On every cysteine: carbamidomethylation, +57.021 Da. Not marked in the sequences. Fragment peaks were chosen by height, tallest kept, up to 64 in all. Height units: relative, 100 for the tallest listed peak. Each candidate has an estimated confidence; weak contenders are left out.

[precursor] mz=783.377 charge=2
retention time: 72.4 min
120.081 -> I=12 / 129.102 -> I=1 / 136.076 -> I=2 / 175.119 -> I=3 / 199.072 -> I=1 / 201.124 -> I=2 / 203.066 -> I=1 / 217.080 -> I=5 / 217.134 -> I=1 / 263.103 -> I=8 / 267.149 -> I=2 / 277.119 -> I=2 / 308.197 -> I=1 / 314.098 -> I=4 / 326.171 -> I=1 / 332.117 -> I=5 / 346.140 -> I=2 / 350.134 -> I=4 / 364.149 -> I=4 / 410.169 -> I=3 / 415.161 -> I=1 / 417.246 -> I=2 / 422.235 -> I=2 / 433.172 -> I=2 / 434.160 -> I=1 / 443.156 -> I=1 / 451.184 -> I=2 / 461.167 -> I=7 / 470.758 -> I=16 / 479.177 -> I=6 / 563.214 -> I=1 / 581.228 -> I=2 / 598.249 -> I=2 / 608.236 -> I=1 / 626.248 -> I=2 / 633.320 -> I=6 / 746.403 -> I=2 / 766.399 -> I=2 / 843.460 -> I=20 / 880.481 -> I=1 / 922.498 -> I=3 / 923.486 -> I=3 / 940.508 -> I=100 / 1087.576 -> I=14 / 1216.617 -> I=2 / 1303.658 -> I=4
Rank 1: FDSEFPPISELER
How sure: 99%
PTMs: none
Chemical formula: C71H104N16O24
Calculated mass: 1564.7409 Da
Intensity explained: 88%
Bond coverage: 9 of 12
Protein: EDE1 protein (SMACR_08160, A0A8S8ZCT8)
Residues the ladder does not order: F1-D2, S9-E10, L11-E12
Explained peaks: 175.12 -> y(1); 417.25 -> y(3); 633.32 -> y(5); 746.40 -> y(6); 843.46 -> y(7); 422.24 -> y(7)^2; 940.51 -> y(8); 470.76 -> y(8)^2; 1087.58 -> y(9); 1216.62 -> y(10); 1303.66 -> y(11); 263.10 -> b(2); 350.13 -> b(3); 479.18 -> b(4); 626.25 -> b(5); 922.50 -> y(8)-H2O; 923.49 -> y(8)-NH3; 461.17 -> b(4)-H2O; 608.24 -> b(5)-H2O; 451.18 -> a(4); 598.25 -> a(5); 199.07 -> int(SE-H2O); 201.12 -> int(IS); 203.07 -> int(DS); 217.08 -> int(SE); 277.12 -> int(EF); 308.20 -> int(PPI); 346.14 -> int(SEF-H2O); 364.15 -> int(SEF); 120.08 -> Imm-F

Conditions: Organism of origin: Sordaria macrospora. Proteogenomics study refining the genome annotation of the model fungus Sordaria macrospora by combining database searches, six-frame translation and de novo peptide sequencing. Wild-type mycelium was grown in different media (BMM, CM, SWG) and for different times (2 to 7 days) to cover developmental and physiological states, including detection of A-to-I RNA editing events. Experimental condition: strain: R19027 (wild type); genotype: wild type; genome: PRJNA391581; material: mycelium; time: 7 days; medium: BMM liquid medium; method: trypsin digestion, pH 8. Digest: trypsin.